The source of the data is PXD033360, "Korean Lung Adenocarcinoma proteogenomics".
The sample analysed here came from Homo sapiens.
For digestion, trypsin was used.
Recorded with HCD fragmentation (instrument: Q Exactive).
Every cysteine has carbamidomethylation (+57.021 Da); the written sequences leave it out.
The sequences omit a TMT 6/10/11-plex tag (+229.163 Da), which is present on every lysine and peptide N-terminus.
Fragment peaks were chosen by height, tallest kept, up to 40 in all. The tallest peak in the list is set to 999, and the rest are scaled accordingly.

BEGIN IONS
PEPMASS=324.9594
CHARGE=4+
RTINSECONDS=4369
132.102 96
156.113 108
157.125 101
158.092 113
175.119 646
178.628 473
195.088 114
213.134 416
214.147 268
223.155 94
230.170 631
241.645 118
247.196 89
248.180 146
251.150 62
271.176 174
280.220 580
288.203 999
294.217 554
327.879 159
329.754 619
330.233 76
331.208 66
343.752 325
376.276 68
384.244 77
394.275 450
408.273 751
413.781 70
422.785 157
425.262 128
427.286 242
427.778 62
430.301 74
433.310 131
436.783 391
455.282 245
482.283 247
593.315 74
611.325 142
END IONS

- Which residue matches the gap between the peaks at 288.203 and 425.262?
  The gap equals 137.059 and corresponds to histidine (H), which has a residue mass of 137.059.

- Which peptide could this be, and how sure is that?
  KVEGHLR
Confidence: high

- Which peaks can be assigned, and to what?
  - y1-NH3, 158.092
- y1, 175.119
- internal GH, 195.088
- y3^2, 213.134
- internal HL-CO, 223.155
- whole tag, 230.170
- y4^2, 241.645
- internal HL, 251.150
- y2-NH3, 271.176
- y2, 288.203
- b1^2, 294.217
- b2^2, 343.752
- b3^2, 408.273
- y3, 425.262
- b4-H2O^2, 427.778
- b4^2, 436.783
- y4, 482.283
- y5-H2O, 593.315
- y5, 611.325

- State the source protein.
  Paralemmin-3 (PALM3, A6NDB9), residues 459 to 465.

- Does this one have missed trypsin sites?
  The chain stayed uncut after K1, which makes 1.

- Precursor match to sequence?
  With a calculated m/z of 324.9593, the error comes to +0.4 ppm.